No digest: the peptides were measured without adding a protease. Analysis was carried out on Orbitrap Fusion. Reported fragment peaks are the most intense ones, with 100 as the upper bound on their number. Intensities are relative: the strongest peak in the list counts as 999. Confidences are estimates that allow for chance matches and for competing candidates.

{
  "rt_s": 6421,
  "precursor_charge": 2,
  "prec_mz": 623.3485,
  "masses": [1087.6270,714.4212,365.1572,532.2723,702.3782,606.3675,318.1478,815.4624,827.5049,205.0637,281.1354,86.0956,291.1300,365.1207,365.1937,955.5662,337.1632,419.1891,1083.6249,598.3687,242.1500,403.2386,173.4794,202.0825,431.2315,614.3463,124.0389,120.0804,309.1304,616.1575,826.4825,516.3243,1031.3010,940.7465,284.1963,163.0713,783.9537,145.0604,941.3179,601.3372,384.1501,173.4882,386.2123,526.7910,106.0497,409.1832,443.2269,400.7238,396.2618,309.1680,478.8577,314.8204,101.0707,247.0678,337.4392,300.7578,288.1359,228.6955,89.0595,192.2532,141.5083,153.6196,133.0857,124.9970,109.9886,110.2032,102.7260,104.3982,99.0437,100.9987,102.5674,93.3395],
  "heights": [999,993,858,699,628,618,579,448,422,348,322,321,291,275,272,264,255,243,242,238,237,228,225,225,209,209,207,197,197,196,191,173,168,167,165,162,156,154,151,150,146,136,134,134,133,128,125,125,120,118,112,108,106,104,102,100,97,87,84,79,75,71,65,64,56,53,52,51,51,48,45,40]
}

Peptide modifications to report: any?
Modified: yes (oxidation on M2).

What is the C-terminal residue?
Serine, S.

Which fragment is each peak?
Imm-L/I at 86.0956 | Imm-Q at 101.0707 | y1 at 106.0497 | y2-H2O at 145.0604 | y2 at 163.0713 | y3-H2O at 202.0825 | b2 at 205.0637 | LQ internal at 242.1500 | LLG internal at 284.1963 | y4 at 291.1300 | b3 at 318.1478 | a4 at 403.2386 | y5 at 419.1891 | b4 at 431.2315 | y6 at 532.2723 | b6 at 601.3372 | precursor-H2O++ at 614.3463 | y8 at 702.3782 | b7 at 714.4212 | y9 at 815.4624 | b8 at 827.5049 | b9 at 955.5662 | b11 at 1083.6249

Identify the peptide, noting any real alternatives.
GM(ox)LLLGLLQAGGS [high, 99%]

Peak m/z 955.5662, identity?
Ion: b9. m/z: 955.5662. Corresponds to the first 9 residues (GMLLLGLLQ), charge 1+.

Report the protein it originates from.
Lanosterol 14-alpha demethylase (CYP51A1, Q16850), residues 6 to 18.

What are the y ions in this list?
y1, y2, y4, y5, y6, y8 and y9.

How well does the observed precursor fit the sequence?
Calc. m/z 623.3472, error +2.1 ppm.